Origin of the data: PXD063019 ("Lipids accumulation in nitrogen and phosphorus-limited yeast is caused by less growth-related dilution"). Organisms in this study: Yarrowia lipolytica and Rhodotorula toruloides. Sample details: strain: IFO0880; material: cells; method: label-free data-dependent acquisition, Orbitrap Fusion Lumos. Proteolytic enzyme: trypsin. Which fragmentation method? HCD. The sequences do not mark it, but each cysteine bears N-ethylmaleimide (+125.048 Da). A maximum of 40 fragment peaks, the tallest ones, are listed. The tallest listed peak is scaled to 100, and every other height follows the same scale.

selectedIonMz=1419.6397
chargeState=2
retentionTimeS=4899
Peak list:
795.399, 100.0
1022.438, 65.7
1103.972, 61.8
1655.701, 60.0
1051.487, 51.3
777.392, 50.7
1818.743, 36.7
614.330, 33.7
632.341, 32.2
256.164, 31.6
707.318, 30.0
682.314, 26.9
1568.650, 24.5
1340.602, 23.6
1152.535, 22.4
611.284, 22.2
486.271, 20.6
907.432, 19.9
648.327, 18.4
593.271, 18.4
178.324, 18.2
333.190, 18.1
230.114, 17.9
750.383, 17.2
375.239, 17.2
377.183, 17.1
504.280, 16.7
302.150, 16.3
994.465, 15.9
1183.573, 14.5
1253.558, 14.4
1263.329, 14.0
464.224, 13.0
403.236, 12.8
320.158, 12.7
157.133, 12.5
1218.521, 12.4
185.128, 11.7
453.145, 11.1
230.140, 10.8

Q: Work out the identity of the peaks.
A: 157.133 a2 | 185.128 b2 | 230.114 int. TQ | 256.164 b3 | 302.150 int. AFT-H2O | 320.158 int. AFT | 333.190 y2 | 375.239 a4 | 377.183 int. FTQ | 403.236 b4 | 464.224 y3 | 486.271 b5-H2O | 504.280 b5 | 593.271 y4 | 614.330 b6-H2O | 632.341 b6 | 707.318 y5 | 777.392 b7-H2O | 795.399 b7 | 907.432 y7 | 994.465 y8 | 1022.438 y17^2+ | 1051.487 y9 | 1103.972 y18^2+ | 1152.535 y10 | 1183.573 b10 | 1218.521 y20^2+ | 1340.602 y12 | 1568.650 y13 | 1655.701 y14 | 1818.743 y15

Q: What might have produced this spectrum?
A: AIAFTQYPQYSCSTTGSSLNEMWK (confidence 99%)

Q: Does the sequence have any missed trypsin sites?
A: The peptide contains none.